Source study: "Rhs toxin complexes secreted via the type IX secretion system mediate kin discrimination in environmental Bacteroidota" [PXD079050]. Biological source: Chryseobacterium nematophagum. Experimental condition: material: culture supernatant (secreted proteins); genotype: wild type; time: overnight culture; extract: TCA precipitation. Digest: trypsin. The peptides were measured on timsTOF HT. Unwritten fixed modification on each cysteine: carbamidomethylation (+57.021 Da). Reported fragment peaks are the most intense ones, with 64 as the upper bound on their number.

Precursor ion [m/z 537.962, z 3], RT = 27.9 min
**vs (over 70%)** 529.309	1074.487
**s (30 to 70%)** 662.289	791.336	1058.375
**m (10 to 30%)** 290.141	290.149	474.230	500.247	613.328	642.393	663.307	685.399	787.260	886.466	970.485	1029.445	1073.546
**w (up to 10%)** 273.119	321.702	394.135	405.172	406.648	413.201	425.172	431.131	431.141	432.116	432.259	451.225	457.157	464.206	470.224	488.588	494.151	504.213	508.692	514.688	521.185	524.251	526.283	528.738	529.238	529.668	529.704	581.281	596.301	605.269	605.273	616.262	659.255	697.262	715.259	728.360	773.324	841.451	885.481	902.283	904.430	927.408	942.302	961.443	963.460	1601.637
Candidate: NQKEIIDQ(deam)IPEKR
Estimated probability: 99%
Elemental formula: C69H118N20O24
Explained intensity: 26%
Cleavages seen: 8 of 12
Residues the ladder does not order: N1-Q2, K3-E4, E11-R13
Fragment annotation:
529.309 → y4
613.328 → b5
886.466 → y7
970.485 → b8
500.247 → b4
685.399 → y11++
642.393 → y5
841.451 → b7
432.259 → y3
321.702 → y5++
596.301 → b5-NH3